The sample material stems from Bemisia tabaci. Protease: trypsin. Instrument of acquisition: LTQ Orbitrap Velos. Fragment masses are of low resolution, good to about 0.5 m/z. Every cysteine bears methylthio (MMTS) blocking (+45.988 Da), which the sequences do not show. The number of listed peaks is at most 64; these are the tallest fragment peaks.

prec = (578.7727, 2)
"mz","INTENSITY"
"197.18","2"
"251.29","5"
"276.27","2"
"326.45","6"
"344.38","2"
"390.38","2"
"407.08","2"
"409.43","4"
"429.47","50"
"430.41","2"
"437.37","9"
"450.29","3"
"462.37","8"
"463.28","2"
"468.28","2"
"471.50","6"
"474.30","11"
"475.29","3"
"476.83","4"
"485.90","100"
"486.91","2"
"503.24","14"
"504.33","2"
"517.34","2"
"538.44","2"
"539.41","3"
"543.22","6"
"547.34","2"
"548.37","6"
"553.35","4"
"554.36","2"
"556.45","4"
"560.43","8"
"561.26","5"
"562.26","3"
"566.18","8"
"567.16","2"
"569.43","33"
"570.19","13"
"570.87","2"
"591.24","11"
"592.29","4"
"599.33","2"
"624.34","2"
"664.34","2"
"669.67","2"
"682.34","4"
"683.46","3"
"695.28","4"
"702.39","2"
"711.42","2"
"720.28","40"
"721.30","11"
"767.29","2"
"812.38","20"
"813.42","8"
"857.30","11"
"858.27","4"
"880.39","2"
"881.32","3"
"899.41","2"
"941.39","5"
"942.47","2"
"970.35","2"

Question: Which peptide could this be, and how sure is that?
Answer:
- ADIHEEWTR (prob. 99%)

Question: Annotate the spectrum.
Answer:
276.27  y2+
429.47  y6++
462.37  y3+
463.28  y3+ iso1
485.90  y7++
543.22  y8++
566.18  b5+
567.16  b5+ iso1
569.43  precursor-H2O++
591.24  y4+
592.29  y4+ iso1
695.28  b6+
720.28  y5+
721.30  y5+ iso1
857.30  y6+
858.27  y6+ iso1
881.32  b7+
970.35  y7+